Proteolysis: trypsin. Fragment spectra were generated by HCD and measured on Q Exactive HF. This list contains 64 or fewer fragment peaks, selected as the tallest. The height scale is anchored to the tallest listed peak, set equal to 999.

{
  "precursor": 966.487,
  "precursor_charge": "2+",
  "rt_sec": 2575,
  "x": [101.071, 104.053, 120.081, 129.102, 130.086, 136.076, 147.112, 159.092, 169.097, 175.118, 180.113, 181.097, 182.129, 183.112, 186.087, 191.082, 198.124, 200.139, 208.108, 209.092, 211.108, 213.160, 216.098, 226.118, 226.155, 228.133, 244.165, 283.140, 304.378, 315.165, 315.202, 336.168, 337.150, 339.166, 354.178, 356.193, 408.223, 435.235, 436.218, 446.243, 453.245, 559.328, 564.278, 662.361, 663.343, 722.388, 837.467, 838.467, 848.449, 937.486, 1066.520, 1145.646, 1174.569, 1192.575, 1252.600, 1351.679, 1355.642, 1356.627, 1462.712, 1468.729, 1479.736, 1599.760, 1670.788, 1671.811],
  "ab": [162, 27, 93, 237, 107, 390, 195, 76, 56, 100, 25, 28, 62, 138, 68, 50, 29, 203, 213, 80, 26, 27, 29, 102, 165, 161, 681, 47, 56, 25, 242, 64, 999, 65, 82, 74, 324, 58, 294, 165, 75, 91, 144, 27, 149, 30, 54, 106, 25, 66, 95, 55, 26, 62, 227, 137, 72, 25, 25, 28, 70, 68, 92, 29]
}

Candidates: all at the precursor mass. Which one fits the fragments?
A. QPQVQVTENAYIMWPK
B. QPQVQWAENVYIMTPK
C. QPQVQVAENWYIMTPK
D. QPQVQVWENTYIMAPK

(D)

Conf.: 0.99
What each peak is:
147.112  y1
244.165  y2
315.202  y3
446.243  y4
559.328  y5
722.388  y6
937.486  y8
1066.520  y9
1252.600  y10
1351.679  y11
1479.736  y12
226.118  b2
354.178  b3
453.245  b4
129.102  y1-18
130.086  y1-17
226.155  y2-18
1462.712  y12-17
208.108  b2-18
209.092  b2-17
336.168  b3-18
337.150  b3-17
435.235  b4-18
436.218  b4-17
564.278  b5-17
662.361  b6-18
663.343  b6-17
1192.575  b10-18
1355.642  b11-18
1356.627  b11-17
1468.729  b12-18
1599.760  b13-18
1670.788  b14-18
101.071  a1
198.124  a2
169.097  internal AP
200.139  internal QV-28
216.098  internal NT
228.133  internal QV
356.193  internal QVQ
104.053  Imm-M
136.076  Imm-Y
159.092  Imm-W